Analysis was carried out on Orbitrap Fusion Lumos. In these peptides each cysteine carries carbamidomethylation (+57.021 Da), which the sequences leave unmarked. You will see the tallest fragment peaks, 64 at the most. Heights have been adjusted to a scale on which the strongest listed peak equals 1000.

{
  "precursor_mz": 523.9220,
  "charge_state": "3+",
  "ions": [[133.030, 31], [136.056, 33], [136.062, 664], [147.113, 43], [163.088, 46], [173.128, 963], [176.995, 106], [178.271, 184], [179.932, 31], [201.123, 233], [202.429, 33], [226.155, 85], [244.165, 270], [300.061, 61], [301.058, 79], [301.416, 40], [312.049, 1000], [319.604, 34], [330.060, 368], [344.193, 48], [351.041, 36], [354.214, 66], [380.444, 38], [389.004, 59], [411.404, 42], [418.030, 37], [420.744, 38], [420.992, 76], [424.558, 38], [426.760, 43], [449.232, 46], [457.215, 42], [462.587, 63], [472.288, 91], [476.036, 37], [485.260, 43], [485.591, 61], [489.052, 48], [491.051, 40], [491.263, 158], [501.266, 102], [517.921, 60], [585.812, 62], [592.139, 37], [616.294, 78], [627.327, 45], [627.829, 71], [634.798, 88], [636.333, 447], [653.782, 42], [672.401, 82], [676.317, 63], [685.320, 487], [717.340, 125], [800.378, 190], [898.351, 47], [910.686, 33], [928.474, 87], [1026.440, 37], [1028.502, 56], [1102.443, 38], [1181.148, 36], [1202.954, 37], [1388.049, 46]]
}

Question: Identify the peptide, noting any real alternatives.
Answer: SLTNKKT(+79.97)TDEQPK
Assignment confidence: good
Alternative assignments: SLTNKKTT(+79.97)DEQPK, speculative
Too few site-determining ions to place the modification firmly.

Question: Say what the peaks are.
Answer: 147.113 y1, 244.165 y2, 501.266 y4, 616.294 y5, 717.340 y6, 898.351 y7, 1026.440 y8, 634.798 y10^2, 685.320 y11^2, 457.215 y11^3, 201.123 b2, 672.401 b6, 226.155 y2-H2O, 354.214 y3-H2O, 800.378 y7-H3PO4, 928.474 y8-H3PO4, 585.812 y10-H3PO4^2, 636.333 y11-H3PO4^2, 676.317 y11-H2O^2, 173.128 a2, 491.263 p-H3PO4^3, 517.921 p-H2O^3, 344.193 int TNK, 472.288 int TNKK